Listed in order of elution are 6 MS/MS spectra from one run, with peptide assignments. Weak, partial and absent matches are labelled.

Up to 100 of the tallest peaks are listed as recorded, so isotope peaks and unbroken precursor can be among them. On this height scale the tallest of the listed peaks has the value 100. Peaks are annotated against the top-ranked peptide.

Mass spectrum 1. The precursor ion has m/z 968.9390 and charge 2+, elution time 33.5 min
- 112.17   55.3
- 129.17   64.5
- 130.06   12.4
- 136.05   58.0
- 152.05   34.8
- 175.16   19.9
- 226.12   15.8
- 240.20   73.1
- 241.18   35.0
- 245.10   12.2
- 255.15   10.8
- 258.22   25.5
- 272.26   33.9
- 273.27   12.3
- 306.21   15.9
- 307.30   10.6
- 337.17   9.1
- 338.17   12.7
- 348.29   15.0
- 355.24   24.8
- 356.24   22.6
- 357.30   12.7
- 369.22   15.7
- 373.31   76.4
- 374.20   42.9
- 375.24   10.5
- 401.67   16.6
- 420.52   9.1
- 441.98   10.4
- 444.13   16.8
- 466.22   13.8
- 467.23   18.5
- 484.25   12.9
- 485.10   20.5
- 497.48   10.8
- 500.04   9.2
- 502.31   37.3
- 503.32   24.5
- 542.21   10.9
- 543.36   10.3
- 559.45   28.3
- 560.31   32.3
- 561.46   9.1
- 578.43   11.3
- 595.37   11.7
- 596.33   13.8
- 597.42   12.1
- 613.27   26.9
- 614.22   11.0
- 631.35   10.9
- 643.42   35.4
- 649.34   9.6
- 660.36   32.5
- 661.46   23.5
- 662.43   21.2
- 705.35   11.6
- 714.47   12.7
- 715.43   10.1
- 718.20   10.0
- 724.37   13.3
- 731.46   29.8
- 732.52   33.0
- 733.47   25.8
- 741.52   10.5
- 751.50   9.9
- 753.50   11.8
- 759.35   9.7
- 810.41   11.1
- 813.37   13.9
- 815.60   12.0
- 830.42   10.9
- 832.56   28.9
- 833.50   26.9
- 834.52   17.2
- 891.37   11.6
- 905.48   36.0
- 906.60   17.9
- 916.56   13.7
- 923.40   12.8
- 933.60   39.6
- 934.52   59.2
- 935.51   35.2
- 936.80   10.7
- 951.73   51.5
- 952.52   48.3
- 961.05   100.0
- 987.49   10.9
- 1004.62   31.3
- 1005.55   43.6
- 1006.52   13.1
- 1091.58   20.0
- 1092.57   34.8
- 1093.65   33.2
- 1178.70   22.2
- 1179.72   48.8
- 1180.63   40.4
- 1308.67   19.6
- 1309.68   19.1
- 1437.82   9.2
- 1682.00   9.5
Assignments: -
Top hit: no peptide assigned

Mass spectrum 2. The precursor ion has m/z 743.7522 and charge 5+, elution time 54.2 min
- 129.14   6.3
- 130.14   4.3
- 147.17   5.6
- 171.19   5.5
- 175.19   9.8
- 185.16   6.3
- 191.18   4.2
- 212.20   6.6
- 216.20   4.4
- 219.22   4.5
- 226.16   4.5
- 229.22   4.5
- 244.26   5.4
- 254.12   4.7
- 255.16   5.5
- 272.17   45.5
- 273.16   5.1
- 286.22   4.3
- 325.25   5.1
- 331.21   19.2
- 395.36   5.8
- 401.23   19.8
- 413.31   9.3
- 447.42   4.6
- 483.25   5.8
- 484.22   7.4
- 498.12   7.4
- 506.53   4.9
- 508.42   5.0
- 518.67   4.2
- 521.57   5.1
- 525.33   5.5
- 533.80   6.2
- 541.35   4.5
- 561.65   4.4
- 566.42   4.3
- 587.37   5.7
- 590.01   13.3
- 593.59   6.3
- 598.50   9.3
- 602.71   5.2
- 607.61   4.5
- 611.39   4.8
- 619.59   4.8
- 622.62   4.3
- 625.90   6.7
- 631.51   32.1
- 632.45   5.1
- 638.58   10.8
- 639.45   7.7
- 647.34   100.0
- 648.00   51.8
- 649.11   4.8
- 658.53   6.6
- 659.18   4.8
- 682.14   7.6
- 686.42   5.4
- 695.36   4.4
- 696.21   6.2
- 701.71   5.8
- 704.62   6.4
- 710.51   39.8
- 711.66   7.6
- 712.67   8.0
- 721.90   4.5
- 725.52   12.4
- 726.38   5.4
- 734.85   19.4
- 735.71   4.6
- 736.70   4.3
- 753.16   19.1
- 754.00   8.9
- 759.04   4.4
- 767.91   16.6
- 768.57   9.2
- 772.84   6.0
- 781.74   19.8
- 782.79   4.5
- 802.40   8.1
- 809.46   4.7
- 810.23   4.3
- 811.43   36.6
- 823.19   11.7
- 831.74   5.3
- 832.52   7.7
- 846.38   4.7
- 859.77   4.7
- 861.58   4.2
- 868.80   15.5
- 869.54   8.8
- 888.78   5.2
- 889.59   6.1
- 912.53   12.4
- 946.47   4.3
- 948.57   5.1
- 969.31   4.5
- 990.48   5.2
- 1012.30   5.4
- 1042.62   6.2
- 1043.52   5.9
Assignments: 175.19 y1+; 272.17 y2+; 401.23 y3+; 710.51 y13++; 767.91 y14++; 811.43 y15++; 912.53 y17++; 286.22 b2+; 541.35 b4+; 590.01 b10++; 647.34 b11++; 753.16 b13++; 781.74 b14++; 129.14 a1+; 638.58 b5+ or b11-H2O++; 712.67 y6+ or y20-H2O+++; 868.80 y7+ or y16++
Top hit: REVRPPAGWEDPNGTNNSDSN(deam)GTPQAPRPVDEPR selected as M+1
How sure: fairly high
Modifications: deamidation on N21 | Stretches of unproven order: R1-E2, V3-R4, P5-E10, P12-N13, T15-N17, S18-D19, G22-D31

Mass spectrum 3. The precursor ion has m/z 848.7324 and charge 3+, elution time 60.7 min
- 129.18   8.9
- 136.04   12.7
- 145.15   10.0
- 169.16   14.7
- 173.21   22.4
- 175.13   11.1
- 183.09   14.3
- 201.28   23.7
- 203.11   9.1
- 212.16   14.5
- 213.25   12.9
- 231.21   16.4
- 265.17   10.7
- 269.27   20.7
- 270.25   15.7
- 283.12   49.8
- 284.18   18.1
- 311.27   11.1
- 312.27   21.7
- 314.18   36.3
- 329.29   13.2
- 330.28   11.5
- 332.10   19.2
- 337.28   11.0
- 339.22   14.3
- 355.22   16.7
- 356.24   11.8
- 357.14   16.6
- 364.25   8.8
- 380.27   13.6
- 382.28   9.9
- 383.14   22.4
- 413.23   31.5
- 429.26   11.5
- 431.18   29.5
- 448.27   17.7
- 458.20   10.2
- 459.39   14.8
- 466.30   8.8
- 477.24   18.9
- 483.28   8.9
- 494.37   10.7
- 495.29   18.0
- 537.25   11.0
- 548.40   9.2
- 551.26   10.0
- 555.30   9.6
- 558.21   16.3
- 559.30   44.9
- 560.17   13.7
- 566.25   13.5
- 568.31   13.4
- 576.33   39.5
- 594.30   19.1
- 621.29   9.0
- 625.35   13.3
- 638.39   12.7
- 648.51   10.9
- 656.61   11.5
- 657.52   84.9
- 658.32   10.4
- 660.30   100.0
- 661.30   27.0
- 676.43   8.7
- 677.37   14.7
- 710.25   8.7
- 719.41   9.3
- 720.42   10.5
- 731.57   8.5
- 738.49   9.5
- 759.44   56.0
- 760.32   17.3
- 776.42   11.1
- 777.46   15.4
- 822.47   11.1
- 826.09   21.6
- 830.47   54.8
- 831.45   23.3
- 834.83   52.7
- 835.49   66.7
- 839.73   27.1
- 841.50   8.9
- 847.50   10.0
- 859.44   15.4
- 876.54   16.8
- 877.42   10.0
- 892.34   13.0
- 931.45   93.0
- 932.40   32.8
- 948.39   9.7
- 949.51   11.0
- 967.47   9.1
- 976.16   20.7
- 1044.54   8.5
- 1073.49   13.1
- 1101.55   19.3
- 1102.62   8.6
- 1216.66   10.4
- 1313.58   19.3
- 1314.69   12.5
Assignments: -
Top hit: none found

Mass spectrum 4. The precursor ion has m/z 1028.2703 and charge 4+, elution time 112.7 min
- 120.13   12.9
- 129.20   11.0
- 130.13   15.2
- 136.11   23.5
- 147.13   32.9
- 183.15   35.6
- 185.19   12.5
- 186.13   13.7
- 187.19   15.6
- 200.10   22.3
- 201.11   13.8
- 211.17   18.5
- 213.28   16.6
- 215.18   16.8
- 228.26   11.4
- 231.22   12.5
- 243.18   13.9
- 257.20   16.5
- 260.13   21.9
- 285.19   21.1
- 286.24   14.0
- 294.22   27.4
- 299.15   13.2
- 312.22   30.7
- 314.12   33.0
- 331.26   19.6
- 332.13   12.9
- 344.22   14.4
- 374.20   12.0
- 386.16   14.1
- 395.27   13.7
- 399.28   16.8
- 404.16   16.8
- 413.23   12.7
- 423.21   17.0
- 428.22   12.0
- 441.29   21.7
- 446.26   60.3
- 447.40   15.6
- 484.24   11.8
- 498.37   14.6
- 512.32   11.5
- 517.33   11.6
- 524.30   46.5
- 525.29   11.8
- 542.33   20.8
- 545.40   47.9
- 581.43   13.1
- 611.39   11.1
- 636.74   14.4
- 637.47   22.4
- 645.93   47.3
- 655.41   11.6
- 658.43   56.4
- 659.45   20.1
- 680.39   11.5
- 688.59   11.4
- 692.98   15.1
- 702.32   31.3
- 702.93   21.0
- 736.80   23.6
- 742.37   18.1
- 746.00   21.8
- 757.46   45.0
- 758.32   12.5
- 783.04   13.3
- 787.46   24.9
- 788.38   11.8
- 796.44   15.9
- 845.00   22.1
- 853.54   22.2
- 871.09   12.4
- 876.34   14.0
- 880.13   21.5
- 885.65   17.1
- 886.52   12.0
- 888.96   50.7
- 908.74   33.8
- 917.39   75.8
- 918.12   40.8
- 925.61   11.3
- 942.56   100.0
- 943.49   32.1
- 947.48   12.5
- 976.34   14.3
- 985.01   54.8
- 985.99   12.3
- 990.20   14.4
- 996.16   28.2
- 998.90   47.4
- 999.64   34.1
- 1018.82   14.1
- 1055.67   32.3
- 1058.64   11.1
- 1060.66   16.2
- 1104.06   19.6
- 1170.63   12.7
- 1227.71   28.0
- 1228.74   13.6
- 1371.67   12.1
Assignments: -
Top hit: unassigned

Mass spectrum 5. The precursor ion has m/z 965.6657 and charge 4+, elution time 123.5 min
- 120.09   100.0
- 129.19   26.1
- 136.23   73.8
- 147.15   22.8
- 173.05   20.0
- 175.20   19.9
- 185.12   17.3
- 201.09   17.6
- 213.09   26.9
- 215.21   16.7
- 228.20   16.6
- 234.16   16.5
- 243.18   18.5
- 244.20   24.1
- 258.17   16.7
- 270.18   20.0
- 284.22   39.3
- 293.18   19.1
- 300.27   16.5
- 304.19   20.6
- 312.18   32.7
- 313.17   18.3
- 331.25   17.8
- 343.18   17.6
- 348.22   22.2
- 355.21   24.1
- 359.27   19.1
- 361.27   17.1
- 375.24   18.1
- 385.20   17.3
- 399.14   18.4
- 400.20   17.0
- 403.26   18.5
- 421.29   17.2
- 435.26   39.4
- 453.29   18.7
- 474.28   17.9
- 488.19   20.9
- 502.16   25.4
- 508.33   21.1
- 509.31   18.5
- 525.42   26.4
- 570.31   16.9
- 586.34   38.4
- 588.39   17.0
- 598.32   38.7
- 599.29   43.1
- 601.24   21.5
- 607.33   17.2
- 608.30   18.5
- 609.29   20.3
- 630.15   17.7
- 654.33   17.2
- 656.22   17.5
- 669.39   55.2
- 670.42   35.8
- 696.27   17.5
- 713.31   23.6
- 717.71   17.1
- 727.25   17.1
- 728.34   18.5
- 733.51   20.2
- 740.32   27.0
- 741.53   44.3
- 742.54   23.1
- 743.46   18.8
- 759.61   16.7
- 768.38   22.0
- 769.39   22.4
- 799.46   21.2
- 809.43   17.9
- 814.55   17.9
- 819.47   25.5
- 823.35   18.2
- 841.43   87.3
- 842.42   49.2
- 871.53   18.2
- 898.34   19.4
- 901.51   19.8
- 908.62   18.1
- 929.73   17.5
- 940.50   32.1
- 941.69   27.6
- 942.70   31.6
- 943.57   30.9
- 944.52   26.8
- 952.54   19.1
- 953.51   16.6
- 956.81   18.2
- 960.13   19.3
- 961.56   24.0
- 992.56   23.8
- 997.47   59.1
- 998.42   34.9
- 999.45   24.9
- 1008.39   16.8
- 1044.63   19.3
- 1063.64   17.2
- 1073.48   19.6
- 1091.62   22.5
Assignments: 147.15 y1+; 234.16 y2+; 348.22 y3+; 435.26 y4+; 598.32 y5+; 669.39 y6+; 740.32 y7+; 841.43 y8+; 940.50 y9+; 997.47 y10+; 243.18 b2+; 609.29 b5+; 696.27 b6+; 809.43 b7+; 713.31 b13++; 901.51 b17++; 120.09 imm F; 136.23 imm Y; 842.42 y8+ isotope; 998.42 y10+ isotope
Top hit: NQDNHSINSQN(deam)GDGVGYTMAYEFDGFGVTAAYSNSK
How sure: medium
Also possible: NQDNHSIN(deam)SQNGDGVGYTMAYEFDGFGVTAAYSNSK [very low]; NQDNHSINSQ(deam)NGDGVGYTMAYEFDGFGVTAAYSNSK [very low]

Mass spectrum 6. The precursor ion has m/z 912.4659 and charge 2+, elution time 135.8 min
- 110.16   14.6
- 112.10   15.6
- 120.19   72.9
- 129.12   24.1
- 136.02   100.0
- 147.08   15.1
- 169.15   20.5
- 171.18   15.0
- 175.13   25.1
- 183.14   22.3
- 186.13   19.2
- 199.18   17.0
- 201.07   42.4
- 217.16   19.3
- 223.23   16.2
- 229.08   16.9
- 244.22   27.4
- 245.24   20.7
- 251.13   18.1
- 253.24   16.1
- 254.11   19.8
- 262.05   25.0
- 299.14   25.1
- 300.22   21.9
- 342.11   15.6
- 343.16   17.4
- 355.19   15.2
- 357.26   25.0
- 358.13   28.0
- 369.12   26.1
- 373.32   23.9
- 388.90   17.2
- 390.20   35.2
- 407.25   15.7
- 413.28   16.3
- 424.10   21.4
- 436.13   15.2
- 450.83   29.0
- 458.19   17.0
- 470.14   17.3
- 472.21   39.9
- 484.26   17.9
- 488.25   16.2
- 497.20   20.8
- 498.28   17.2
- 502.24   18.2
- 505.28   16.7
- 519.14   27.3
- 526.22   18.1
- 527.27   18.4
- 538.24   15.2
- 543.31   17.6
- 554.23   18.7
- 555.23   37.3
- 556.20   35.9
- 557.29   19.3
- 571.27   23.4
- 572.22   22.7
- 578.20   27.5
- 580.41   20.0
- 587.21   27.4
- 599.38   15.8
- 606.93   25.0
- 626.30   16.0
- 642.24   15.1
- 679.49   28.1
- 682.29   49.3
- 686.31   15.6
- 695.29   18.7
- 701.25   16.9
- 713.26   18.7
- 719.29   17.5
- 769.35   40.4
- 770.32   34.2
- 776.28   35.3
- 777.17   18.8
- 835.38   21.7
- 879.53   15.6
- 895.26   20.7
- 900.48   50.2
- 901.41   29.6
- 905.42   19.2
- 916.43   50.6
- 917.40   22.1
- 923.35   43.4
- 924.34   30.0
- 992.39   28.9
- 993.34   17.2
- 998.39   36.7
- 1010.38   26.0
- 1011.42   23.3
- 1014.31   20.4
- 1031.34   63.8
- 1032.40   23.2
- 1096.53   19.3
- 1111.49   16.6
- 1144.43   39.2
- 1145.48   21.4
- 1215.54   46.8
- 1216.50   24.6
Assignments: 147.08 y1+; 424.10 y4+; 580.41 y6+; 679.49 y7+; 390.20 y8++; 835.38 y9+; 998.39 y10+; 1111.49 y11+; 254.11 b2+; 369.12 b3+; 555.23 b4+; 626.30 b5+; 713.26 b6+; 129.12 y1-H2O+; 186.13 y2-H2O+; 505.28 y5-H2O+; 538.24 b4-NH3+; 695.29 b6-H2O+; 112.10 a1+; 527.27 a4+; 136.02 imm Y
Top hit: (+26)-LNDWASIYGVVGVGYGK
How sure: low
Also possible: (+26)-INDWASIYGVVGVGYGK [very low]

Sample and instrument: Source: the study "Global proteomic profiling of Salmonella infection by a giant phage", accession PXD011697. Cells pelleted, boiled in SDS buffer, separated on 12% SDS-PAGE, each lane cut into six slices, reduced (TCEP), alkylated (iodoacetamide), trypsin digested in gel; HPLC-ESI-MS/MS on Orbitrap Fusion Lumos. Experimental condition: organism: Salmonella enterica serovar Typhimurium; material: cells; medium: M9CA medium with glucose. Proteolysis: trypsin. The mass spectrometer used for acquisition was Orbitrap Fusion Lumos. Fragment tolerance: 0.5 m/z.